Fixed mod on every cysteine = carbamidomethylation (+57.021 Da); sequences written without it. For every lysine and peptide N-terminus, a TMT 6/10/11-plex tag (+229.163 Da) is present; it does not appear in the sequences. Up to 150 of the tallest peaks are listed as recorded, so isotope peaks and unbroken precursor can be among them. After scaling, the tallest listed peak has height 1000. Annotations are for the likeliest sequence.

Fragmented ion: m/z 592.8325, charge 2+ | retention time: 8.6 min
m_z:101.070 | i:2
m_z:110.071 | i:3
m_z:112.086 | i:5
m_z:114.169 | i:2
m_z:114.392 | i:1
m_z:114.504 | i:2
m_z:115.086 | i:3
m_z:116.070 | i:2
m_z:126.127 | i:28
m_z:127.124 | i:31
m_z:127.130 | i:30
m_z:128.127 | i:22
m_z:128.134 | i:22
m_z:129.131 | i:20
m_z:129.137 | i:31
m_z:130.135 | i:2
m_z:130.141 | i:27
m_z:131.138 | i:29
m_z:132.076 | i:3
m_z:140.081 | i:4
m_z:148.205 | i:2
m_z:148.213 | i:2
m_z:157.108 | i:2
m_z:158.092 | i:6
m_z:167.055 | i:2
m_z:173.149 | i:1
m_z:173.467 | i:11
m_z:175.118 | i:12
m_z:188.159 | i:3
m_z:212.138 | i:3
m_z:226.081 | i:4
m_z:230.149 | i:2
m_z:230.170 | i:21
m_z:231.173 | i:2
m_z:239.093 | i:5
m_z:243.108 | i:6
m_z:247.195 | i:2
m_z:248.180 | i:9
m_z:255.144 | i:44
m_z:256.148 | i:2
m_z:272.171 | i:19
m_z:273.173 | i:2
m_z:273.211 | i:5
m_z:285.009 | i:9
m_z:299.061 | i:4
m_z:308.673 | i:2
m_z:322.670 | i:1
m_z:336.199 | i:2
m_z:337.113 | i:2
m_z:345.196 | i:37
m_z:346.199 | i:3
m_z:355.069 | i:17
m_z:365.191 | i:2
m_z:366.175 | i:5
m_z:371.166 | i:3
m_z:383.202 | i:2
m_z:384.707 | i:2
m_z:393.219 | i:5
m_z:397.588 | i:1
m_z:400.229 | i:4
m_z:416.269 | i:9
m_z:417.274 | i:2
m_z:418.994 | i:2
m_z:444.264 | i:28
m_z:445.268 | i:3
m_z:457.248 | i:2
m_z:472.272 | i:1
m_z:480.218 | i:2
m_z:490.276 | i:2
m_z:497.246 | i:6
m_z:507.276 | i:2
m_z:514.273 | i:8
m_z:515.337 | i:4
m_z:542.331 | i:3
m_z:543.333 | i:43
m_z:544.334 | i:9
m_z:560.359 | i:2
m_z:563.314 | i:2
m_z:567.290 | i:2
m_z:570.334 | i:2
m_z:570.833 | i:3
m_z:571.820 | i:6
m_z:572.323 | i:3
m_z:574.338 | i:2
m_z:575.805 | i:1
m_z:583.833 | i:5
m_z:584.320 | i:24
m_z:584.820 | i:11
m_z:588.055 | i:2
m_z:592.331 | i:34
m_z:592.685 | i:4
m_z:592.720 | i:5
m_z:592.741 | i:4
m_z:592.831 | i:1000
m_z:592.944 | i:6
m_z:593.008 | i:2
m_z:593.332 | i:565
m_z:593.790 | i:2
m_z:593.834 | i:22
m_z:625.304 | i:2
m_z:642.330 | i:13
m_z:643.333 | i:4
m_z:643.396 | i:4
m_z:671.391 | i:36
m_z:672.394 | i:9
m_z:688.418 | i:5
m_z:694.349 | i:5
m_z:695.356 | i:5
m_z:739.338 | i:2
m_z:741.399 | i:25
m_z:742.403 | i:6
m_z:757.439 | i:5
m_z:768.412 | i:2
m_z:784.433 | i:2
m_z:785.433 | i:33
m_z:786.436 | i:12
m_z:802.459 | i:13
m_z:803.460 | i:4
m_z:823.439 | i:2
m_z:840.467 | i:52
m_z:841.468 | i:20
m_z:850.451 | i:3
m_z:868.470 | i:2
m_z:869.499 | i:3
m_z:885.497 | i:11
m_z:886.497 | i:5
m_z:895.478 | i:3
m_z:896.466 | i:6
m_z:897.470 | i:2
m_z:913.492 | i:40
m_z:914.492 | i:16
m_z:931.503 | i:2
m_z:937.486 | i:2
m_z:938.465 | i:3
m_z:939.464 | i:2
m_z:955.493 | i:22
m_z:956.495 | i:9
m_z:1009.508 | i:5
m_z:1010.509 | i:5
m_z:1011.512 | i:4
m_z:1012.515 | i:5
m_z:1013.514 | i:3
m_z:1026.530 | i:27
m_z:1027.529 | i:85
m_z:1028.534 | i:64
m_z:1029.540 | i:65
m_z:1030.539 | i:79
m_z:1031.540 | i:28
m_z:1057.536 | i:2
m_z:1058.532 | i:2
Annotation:
y1 +R	175.118
y2 +P	272.171
y3 +Q	400.229
y4 +N	514.273
y5 +Q	642.330
y6 +V	741.399
y7 +V	840.467
b1 +D	345.196
b2 +V	444.264
b3 +V	543.333
b4 +Q	671.391
b5 +N	785.433
b6 +Q	913.492
y1-H2O	157.108
y1-NH3	158.092
y2-NH3	255.144
y3-NH3	383.202
y4-NH3	497.246
y5-NH3	625.304
y7-NH3	823.439
b5-NH3	768.412
b6-H2O	895.478
b6-NH3	896.466
a2	416.269
a3	515.337
a4	643.396
a5	757.439
a6	885.497
precursor-NH3²⁺	584.320
precursor²⁺	592.831
QN internal	243.108
QNQ internal	371.166
Imm-Q	101.070
Imm-R-NH3	112.086
intact tag	230.170
reporter ion	126.127
reporter ion	127.124
reporter ion	127.130
reporter ion	128.127
reporter ion	128.134
reporter ion	129.131
reporter ion	129.137
reporter ion	130.135
reporter ion	130.141
reporter ion	131.138
intact tag M+1	231.173
y2-NH3 M+1	256.148
y2 M+1	273.173
b1 M+1	346.199
a2 M+1	417.274
b2 M+1	445.268
b3 M+1	544.334
precursor-NH3²⁺ M+1	584.820
precursor²⁺ M+1	593.332
precursor²⁺ M+2	593.834
y5 M+1	643.333
b4 M+1	672.394
y6 M+1	742.403
b5 M+1	786.436
y7 M+1	841.468
a6 M+1	886.497
b6-NH3 M+1	897.470
b6 M+1	914.492
First choice: DVVQNQPR (0.99)
Modified residues: only the fixed ones; Formula: C47[13C]4H86N15[15N]O16; Intensity explained: 78%; Bond coverage: 7 of 7; Taxon: Chaetomium thermophilum; Stretches of unproven order: none

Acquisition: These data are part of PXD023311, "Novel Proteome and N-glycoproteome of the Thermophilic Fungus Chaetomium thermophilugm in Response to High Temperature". Taxonomy: Thermochaetoides thermophila. Recorded for this sample: strain: CGMCC 3.17990; material: mycelium; medium: CCM medium; time: 3 days growth; temperature: 30, 50 and 55 °C mixed in one TMT set; fraction: 12. For digestion, trypsin was used. Fragmentation was carried out by HCD, with Q Exactive Plus as the instrument.